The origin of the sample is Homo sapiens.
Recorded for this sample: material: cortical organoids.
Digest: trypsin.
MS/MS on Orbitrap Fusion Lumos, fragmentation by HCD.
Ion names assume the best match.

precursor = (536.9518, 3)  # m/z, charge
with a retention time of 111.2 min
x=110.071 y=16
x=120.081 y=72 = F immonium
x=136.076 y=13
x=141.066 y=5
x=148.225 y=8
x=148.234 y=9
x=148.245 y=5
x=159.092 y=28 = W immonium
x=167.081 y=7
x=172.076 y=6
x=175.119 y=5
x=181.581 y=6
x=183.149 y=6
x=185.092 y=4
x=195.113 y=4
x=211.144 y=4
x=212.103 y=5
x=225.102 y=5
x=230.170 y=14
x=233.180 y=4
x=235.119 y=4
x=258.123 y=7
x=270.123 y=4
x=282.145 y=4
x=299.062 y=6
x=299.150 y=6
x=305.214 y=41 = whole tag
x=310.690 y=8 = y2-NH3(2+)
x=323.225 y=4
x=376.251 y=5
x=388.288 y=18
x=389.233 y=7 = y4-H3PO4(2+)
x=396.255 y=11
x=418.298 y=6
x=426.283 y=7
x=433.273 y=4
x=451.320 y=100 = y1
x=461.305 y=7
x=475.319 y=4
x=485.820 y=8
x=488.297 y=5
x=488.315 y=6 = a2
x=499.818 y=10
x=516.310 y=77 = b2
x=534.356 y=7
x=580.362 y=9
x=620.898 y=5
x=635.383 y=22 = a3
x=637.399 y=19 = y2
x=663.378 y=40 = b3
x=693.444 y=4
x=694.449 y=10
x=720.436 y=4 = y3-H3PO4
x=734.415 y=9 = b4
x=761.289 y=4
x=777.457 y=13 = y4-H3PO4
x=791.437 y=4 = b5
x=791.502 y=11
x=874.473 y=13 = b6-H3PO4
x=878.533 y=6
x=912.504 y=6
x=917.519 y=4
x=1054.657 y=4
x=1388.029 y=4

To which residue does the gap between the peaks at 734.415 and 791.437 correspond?
The difference is 57.022, which corresponds to glycine (G), residue mass 57.021.

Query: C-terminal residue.
K (lysine).

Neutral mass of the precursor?
(m/z − 1.00728) × 3 = 1607.834 Da.

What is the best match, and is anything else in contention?
* [TMTpro]-PNFAGT[Phospho]WK[TMTpro] | 99%

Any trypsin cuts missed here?
Zero missed sites.

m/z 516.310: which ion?
m/z 516.310 represents b2, namely the first 2 residues (PN), charge 1+.

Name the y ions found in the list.
y1 and y2.

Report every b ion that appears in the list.
b2, b3, b4 and b5.